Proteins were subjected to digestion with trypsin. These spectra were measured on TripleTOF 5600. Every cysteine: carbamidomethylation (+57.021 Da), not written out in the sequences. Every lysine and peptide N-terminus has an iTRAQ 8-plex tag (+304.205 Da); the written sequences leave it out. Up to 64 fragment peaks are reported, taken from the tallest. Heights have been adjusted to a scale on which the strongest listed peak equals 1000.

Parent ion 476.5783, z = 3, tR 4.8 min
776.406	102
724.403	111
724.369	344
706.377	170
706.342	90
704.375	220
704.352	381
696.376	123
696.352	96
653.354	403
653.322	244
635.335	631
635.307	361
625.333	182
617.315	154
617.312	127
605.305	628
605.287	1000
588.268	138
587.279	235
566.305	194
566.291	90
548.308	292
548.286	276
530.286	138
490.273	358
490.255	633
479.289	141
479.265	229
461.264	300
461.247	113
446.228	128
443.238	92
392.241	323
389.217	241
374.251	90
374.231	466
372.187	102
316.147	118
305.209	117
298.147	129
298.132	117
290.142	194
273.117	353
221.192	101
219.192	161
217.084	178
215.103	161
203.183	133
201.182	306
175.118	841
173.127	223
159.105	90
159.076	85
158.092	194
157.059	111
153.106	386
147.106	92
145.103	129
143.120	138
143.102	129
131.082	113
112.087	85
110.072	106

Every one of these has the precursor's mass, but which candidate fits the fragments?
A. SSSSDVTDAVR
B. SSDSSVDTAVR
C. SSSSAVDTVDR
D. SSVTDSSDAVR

Answer: C
Matches (b and y ions) = 3 for A, 2 for B, 9 for C and 2 for D.

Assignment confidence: near certain, 99%
Peak identities:
y1+	175.118
y2+	290.142
y3+	389.217
y4+	490.255
y5+	605.287
y6+	704.352
b1+	392.241
b2+	479.265
b3+	566.305
b5+	724.369
y1-NH3+	158.092
y2-NH3+	273.117
y3-NH3+	372.187
y5-H2O+	587.279
y5-NH3+	588.268
b2-H2O+	461.264
b3-H2O+	548.308
b4-H2O+	635.335
b5-H2O+	706.377
a5+	696.376
int(SA-CO)	131.082
int(SA)	159.076
int(VD)	215.103
int(VDT)	316.147
imm(R-NH3)	112.087
tag ion	305.209